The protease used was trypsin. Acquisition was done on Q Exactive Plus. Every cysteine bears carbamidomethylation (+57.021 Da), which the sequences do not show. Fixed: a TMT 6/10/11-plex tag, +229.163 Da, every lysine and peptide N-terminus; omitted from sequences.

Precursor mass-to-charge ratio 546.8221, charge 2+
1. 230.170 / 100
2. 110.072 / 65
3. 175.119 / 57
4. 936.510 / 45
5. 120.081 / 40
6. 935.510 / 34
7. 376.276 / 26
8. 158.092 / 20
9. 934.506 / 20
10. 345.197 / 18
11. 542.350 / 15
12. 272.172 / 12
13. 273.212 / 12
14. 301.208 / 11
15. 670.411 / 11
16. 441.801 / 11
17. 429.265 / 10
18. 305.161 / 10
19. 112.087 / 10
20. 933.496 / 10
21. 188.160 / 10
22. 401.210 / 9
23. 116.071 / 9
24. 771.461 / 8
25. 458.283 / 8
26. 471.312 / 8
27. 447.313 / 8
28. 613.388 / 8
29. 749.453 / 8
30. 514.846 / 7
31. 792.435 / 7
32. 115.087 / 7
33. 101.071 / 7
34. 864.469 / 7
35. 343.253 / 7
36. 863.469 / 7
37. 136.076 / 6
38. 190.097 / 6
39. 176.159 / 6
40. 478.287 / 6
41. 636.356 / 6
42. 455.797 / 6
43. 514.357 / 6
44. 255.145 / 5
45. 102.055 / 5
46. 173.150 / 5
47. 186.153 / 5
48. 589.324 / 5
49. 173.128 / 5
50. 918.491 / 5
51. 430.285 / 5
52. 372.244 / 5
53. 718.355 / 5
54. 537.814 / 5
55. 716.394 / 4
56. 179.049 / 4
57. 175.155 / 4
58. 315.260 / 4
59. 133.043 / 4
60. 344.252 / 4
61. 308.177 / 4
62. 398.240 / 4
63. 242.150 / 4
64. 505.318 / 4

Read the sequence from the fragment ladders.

The precursor m/z of 546.8221 at charge 2+ translates to a neutral mass of 1091.630 Da.

b ions: N-terminus first, starting mass one proton (1.007):
b1 301.208: +300.201 = A with the terminal +229.16
b2 372.244: +71.036 = A
b3 429.265: +57.021 = G
b4 542.350: +113.085 = L/I
b5 613.388: +71.038 = A
b6 670.411: +57.023 = G
b7 771.461: +101.050 = T
Delta mass, final b ion to full peptide (MH+ minus water): 303.17 = possibly F + R (order not shown)

That gives AAGLAGT<gap 303.17>; these steps do not settle the rest. Read L as L or I.

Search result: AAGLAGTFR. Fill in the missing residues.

Gap 303.17 -> FR (303.170)
Its calculated mass is 1091.629 Da, and the precursor gives 1091.630.

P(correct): 99%
Peak assignments: y1 +R = 175.119, y8 = 792.435, b1 +A = 301.208, b2 +A = 372.244, b3 +G = 429.265, b4 +L = 542.350, b5 +A = 613.388, b6 +G = 670.411, b7 +T = 771.461, y1-NH3 = 158.092, y2-NH3 = 305.161, a1 = 273.212, a2 = 344.252, a4 = 514.357, precursor-H2O++ = 537.814, internal-AGL = 242.150, imm R-NH3 = 112.087, imm F = 120.081, whole tag = 230.170